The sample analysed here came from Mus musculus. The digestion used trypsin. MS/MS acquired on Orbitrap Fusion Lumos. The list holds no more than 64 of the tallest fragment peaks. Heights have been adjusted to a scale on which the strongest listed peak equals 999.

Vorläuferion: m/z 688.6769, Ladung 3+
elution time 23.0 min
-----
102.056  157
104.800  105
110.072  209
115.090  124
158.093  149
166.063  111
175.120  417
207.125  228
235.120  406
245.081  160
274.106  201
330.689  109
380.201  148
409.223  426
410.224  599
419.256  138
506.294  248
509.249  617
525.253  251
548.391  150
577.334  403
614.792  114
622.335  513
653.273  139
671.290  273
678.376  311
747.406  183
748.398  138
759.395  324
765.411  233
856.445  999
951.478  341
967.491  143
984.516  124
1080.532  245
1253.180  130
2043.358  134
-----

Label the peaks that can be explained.
175.12 -> y1 +R | 509.25 -> y4 +GNY | 622.34 -> y5 +I | 759.40 -> y6 +H | 380.20 -> y6^2 | 856.45 -> y7 +P | 984.52 -> y8 +Q | 614.79 -> y10^2 +DE | 419.26 -> b1 +(tmtpro)-N | 506.29 -> b2 +S | 577.33 -> b3 +A | 678.38 -> b4 +T | 765.41 -> b5 +S | 951.48 -> b7 +AD | 1080.53 -> b8 +E | 158.09 -> y1-NH3 | 967.49 -> y8-NH3 | 747.41 -> b5-H2O | 207.13 -> internal PH-CO | 235.12 -> internal PH | 245.08 -> internal DE | 274.11 -> internal SAD | 102.06 -> imm. E | 110.07 -> imm. H

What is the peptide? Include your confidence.
(tmtpro)-NSATSADEQPHIGNYR
P(correct): 99%

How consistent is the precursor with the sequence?
The theoretical value, m/z 688.6737, yields a relative error of +4.6 ppm.